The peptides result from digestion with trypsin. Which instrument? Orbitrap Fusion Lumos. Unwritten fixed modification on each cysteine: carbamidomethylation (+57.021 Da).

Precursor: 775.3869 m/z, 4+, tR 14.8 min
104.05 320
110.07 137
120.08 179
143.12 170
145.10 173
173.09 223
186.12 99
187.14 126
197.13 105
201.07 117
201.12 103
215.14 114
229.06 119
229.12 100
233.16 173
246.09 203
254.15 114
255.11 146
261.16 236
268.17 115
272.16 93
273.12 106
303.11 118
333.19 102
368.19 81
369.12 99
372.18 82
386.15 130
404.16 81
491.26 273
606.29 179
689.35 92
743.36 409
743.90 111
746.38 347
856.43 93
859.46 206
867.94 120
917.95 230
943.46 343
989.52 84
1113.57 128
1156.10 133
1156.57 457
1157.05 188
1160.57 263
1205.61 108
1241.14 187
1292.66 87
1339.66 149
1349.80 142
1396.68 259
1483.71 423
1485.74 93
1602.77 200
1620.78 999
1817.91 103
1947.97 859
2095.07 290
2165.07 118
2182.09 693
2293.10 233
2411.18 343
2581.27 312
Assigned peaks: imm(M) (104.05), imm(H) (110.07), imm(F) (120.08), int. TA-28 (145.10), int. TA (173.09), int. TL-28 (187.14), int. TL-18 (197.13), int. LS (201.12), int. TL (215.14), b2-17 (229.06), int. VE (229.12), int. FL-28 (233.16), b2 (246.09), int. GTL-18 (254.15), int. NGT-18 (255.11), int. FL (261.16), int. GTL (272.16), int. NGT (273.12), b3 (303.11), y2 (333.19), y6^2 (372.18), b4-18 (386.15), b4 (404.16), y4 (491.26), y5 (606.29), y6 (743.36), y7 (856.43), y17^2 (917.95), y8 (943.46), y10 (1113.57), y22^2 (1205.61), y23^2 (1241.14), y12 (1339.66), y13 (1396.68), y14 (1483.71), y15-18 (1602.77), y15 (1620.78), y17-17 (1817.91), y18 (1947.97), y19 (2095.07), y20-17 (2165.07), y20 (2182.09), y21-18 (2293.10)
Candidate: MNGTLTAVESFLTIHSGPEGLSIHDGTWK
Est. probability: 0.99
Mods: none
Share of listed intensity explained: 72%
Backbone bonds with an ion: 20 of 28
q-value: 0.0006
Measured neutral mass: 3097.518 Da
Order not shown by the fragments: M1-N2, L5-T6, V8-E9, T13-I14, P18-E19, G20-L21, G26-T27, W28-K29